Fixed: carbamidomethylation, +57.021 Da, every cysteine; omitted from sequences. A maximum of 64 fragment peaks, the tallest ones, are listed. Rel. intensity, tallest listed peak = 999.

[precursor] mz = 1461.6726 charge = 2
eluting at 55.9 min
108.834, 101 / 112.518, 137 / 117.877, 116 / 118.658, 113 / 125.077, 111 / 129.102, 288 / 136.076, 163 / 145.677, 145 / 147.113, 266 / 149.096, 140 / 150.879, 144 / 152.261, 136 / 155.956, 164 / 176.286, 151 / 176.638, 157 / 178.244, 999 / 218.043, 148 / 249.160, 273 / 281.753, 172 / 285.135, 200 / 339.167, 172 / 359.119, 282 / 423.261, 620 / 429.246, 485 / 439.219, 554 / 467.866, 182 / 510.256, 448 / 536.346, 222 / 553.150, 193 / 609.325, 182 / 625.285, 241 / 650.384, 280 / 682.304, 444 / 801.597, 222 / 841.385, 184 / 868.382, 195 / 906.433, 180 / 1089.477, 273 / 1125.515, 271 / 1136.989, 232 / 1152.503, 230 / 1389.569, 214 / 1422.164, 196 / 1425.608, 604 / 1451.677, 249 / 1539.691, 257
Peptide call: [Gln->pyro-Glu]-QVLDADGWFHTGDLGTM[Oxidation]DADQNIYIK (very likely, 90%)
Modified residues: cyclisation to pyroglutamate on the N-terminus and oxidation on M17
Molecular formula: C129H188N32O44S
Calculated monoisotopic mass: 2921.3178 Da
Intensity explained: 43%
Neutral mass: 2921.331 Da
Residues whose order the peaks leave open: Q1-D4, F9-H10, T11-D13, L14-Q21, Y24-I25
Identified fragments:
129.102  y1-18
136.076  imm Y
147.113  y1
359.119  int(DADG)
423.261  y3
439.219  b4
510.256  b5
536.346  y4
625.285  b6
650.384  y5
682.304  b7
868.382  b8
1136.989  b21^2
1152.503  b10
1425.608  b13

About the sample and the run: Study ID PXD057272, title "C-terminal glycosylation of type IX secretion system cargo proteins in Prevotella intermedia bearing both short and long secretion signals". Species sampled: Prevotella intermedia ATCC 25611 = DSM 20706. Experimental condition: strain: ATCC 25611; medium: brain-heart infusion and tryptic soy broth with hemin, vitamin K and cysteine; time: 24 h growth. Protein digestion was performed with trypsin. Spectrometer: Orbitrap Fusion Lumos.